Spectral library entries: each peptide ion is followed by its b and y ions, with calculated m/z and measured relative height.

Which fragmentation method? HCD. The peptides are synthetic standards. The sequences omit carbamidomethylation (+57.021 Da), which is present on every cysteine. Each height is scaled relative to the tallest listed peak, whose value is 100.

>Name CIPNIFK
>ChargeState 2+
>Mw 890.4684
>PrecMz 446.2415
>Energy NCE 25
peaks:
pk 147.11 2 <y1>, pk 274.12 15 <b2>, pk 294.18 4 <y2>, pk 309.68 5 <y5++>, pk 407.27 2 <y3>
pk 521.31 2 <y4>, pk 618.36 100 <y5>, pk 731.45 1 <y6>
//

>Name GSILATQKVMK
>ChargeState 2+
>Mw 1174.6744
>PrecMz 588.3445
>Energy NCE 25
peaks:
pk 258.14 50 <b3>, pk 278.15 17 <y2>, pk 371.23 17 <b4>, pk 459.78 50 <y8++>, pk 516.32 33 <y9++>
pk 734.42 50 <y6>, pk 805.46 100 <y7>, pk 898.54 17 <b9>, pk 918.54 50 <y8>, pk 1029.58 17 <b10>
//

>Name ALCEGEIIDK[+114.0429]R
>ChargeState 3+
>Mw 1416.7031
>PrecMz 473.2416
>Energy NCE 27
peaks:
pk 175.12 5 <y1>, pk 185.13 20 <b2>, pk 209.13 3 <y2++>, pk 266.65 2 <y3++>, pk 323.19 15 <y4++>
pk 345.16 8 <b3>, pk 379.73 5 <y5++>, pk 417.26 41 <y2>, pk 472.76 3 <y7++>, pk 474.20 4 <b4>
pk 531.22 4 <b5>, pk 532.28 100 <y3>, pk 537.28 3 <y8++>, pk 617.30 48 <y9++>, pk 645.37 81 <y4>
pk 660.27 29 <b6>, pk 673.84 3 <y10++>, pk 758.45 26 <y5>, pk 773.35 12 <b7>, pk 887.49 5 <y6>
pk 944.52 26 <y7>, pk 1073.56 4 <y8>
//

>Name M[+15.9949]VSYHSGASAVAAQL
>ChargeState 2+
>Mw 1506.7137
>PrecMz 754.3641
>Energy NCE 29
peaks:
pk 132.10 4 <y1>, pk 247.11 14 <b2>, pk 260.16 66 <y2>, pk 331.20 23 <y3>, pk 334.14 4 <b3>
pk 402.23 10 <y4>, pk 425.18 4 <b8++>, pk 468.70 22 <b9++>, pk 497.21 1 <b4>, pk 501.30 3 <y5>
pk 504.22 100 <b10++>, pk 553.75 97 <b11++>, pk 589.27 69 <b12++>, pk 624.79 14 <b13++>, pk 634.27 14 <b5>
pk 688.82 2 <b14++>, pk 721.30 8 <b6>, pk 778.32 5 <b7>, pk 849.36 20 <b8>, pk 936.39 13 <b9>
pk 1007.43 89 <b10>, pk 1106.49 83 <b11>, pk 1177.53 63 <b12>, pk 1248.57 59 <b13>, pk 1261.62 3 <y13>
pk 1376.63 2 <b14>
//

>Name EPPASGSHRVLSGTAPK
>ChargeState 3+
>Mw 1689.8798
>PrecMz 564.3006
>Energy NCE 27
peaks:
pk 147.11 2 <y1>, pk 227.10 4 <b2>, pk 244.17 9 <y2>, pk 533.31 2 <y10++>, pk 560.30 2 <y6>
pk 576.83 2 <y11++>, pk 605.34 17 <y12++>, pk 648.85 21 <y13++>, pk 673.39 2 <y7>, pk 684.37 17 <y14++>
pk 724.37 6 <b15++>, pk 732.90 100 <y15++>
//

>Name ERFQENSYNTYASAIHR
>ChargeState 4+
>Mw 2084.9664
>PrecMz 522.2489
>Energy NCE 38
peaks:
pk 175.12 46 <y1>, pk 213.13 2 <y3++>, pk 248.65 2 <y4++>, pk 286.15 14 <b2>, pk 292.17 8 <y5++>
pk 312.18 33 <y2>, pk 327.69 7 <y6++>, pk 409.22 8 <y7++>, pk 425.26 28 <y3>, pk 433.22 11 <b3>
pk 446.20 2 <b7++>, pk 459.74 2 <y8++>, pk 496.30 28 <y4>, pk 561.28 35 <b4>, pk 583.33 76 <y5>
pk 654.37 100 <y6>, pk 690.32 29 <b5>, pk 804.36 18 <b6>, pk 817.43 43 <y7>, pk 891.40 16 <b7>
pk 918.48 15 <y8>, pk 1032.52 8 <y9>, pk 1054.46 2 <b8>
//

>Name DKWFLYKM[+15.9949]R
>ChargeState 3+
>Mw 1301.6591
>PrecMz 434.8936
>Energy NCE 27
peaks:
pk 175.12 24 <y1>, pk 225.63 5 <y3++>, pk 244.13 12 <b2>, pk 322.15 22 <y2>, pk 363.70 11 <y5++>
pk 430.21 9 <b3>, pk 437.24 35 <y6++>, pk 450.25 35 <y3>, pk 530.28 100 <y7++>, pk 577.28 22 <b4>
pk 594.32 5 <y8++>, pk 613.31 31 <y4>, pk 690.36 13 <b5>, pk 726.40 17 <y5>, pk 853.42 2 <b6>
pk 873.47 5 <y6>
//

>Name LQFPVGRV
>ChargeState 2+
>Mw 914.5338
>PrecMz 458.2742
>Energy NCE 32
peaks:
pk 118.09 3 <y1>, pk 242.15 64 <b2>, pk 264.17 23 <y5++>, pk 331.21 6 <y3>, pk 337.70 4 <y6++>
pk 389.22 4 <b3>, pk 430.28 8 <y4>, pk 527.33 98 <y5>, pk 674.40 100 <y6>, pk 798.46 1 <b7>
pk 802.46 7 <y7>
//

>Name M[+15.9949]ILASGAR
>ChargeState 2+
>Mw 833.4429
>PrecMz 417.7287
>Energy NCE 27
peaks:
pk 175.12 5 <y1>, pk 261.13 24 <b2>, pk 303.18 6 <y3>, pk 374.21 18 <b3>, pk 390.21 21 <y4>
pk 461.25 55 <y5>, pk 574.33 100 <y6>, pk 687.41 7 <y7>
//

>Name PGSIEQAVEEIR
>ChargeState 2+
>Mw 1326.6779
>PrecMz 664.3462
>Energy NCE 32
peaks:
pk 155.08 30 <b2>, pk 175.12 35 <y1>, pk 242.11 77 <b3>, pk 288.20 39 <y2>, pk 355.20 17 <b4>
pk 417.25 14 <y3>, pk 484.24 19 <b5>, pk 546.29 30 <y4>, pk 612.30 14 <b6>, pk 645.36 32 <y5>
pk 683.34 9 <b7>, pk 716.39 59 <y6>, pk 782.40 6 <b8>, pk 844.45 62 <y7>, pk 911.45 6 <b9>
pk 973.49 100 <y8>, pk 1040.49 4 <b10>, pk 1086.58 22 <y9>, pk 1173.61 31 <y10>, pk 1230.63 44 <y11>
//

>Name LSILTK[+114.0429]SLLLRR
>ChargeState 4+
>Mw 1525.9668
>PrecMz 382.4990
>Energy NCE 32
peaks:
pk 175.12 18 <y1>, pk 201.12 21 <b2>, pk 279.20 2 <y4++>, pk 314.21 5 <b3>, pk 335.74 2 <y5++>
pk 367.57 3 <y8+++>, pk 379.26 27 <y6++>, pk 405.26 3 <y9+++>, pk 500.32 16 <y7++>, pk 542.34 9 <b9++>
pk 550.85 69 <y8++>, pk 557.39 2 <y4>, pk 598.88 15 <b10++>, pk 607.39 100 <y9++>, pk 757.50 3 <y6>
//

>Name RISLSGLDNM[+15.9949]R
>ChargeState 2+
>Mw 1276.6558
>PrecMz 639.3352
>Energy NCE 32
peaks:
pk 175.12 24 <y1>, pk 270.19 4 <b2>, pk 357.22 3 <b3>, pk 436.20 47 <y3>, pk 470.31 6 <b4>
pk 557.34 9 <b5>, pk 614.36 9 <b6>, pk 721.33 2 <y6>, pk 727.45 13 <b7>, pk 808.36 3 <y7>
pk 842.47 100 <b8>, pk 921.45 3 <y8>, pk 956.52 15 <b9>, pk 1008.48 5 <y9>, pk 1103.55 5 <b10>
pk 1121.56 8 <y10>
//